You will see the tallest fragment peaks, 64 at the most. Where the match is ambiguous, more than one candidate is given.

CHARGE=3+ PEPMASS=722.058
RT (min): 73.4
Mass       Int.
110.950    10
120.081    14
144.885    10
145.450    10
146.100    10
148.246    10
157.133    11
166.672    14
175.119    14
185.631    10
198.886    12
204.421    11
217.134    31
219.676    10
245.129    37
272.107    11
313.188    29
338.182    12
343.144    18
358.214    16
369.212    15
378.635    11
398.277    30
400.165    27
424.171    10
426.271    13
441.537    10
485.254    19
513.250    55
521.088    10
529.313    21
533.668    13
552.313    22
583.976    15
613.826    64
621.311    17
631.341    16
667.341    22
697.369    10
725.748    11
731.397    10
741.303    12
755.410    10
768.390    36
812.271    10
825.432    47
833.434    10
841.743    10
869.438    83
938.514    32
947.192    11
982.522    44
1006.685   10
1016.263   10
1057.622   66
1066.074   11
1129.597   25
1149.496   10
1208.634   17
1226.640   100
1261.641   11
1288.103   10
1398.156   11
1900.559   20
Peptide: [Carbamyl]-IAAGLPMAGIPFLTTDLTYR
Match confidence: 0.99
Could also be: none found
PTMs: carbamylation on the N-terminus; Chemical formula: C99H158N24O28S; Monoisotopic mass: 2163.1398 Da; Matched intensity: 49%; Taxon: Homo sapiens; Precursor neutral mass: 2163.152 Da; Order taken from the database: I1-M7, A8-G9, L17-T18
Fragment assignments: 120.081: imm(F), 175.119: y1, 217.134: internal PF-CO, 245.129: internal PF, 313.188: internal AAGL, 338.182: y2, 358.214: internal IPF, 552.313: y4, 613.826: y10²⁺, 667.341: y5, 697.369: b7, 768.390: y6, 825.432: b9, 869.438: y7, 938.514: b10, 982.522: y8, 1129.597: y9, 1208.634: y10-H2O, 1226.640: y10

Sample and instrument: The specimen is from Homo sapiens. Sample details: clinical group: histologically normal; time: adult; material: heart; extract: SDS-PAGE gel protein fractionation; method: gel fractionation, LTQ Orbitrap Velos; fraction: 21. The protein sample was treated with trypsin for digestion. Method used for fragmentation: HCD.